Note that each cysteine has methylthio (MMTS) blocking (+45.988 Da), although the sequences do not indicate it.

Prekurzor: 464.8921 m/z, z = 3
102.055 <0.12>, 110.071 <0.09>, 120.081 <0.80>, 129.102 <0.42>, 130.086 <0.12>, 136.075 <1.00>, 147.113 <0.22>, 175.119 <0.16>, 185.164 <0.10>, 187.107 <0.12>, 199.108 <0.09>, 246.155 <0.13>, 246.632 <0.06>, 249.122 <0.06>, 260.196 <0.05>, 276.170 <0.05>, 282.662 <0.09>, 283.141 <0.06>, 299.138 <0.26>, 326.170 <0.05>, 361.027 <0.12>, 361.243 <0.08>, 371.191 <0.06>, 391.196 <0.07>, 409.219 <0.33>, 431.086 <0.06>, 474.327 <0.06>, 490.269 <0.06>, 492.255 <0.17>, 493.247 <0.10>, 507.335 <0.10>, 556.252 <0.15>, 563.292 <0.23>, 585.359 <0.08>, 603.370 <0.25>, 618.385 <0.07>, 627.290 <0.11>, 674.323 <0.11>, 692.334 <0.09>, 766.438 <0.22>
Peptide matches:
1) FKDVFEAM(+15.99)YAR [almost certain, 99%]
PTMs: oxidation on M8; Molecular formula: C64H93N15O18S; Protein: Isocitrate dehydrogenase [NADP] cytoplasmic (IDP2, P41939); Residues: 223-233; Measured neutral mass: 1391.654 Da
Peak identities: 175.119 [y1] | 246.155 [y2] | 409.219 [y3] | 556.252 [y4] | 627.290 [y5] | 276.170 [b2] | 391.196 [b3] | 490.269 [b4] | 492.255 [y4-CH4SO] | 563.292 [y5-CH4SO] | 692.334 [y6-CH4SO] | 102.055 [Imm-E] | 120.081 [Imm-F] | 136.075 [Imm-Y]
Likely interfering peptide: YYELTIK (2+), giving 147.113 [y1] | 260.196 [y2] | 361.243 [y3] | 474.327 [y4] | 603.370 [y5] | 766.438 [y6]

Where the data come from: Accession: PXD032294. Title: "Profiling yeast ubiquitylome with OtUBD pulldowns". Organism of origin: Saccharomyces cerevisiae. Sample details: material: whole cell lysate, affinity pulldown eluate; medium: YPD; time: mid-exponential phase. The peptides result from digestion with trypsin. Which instrument? Q Exactive.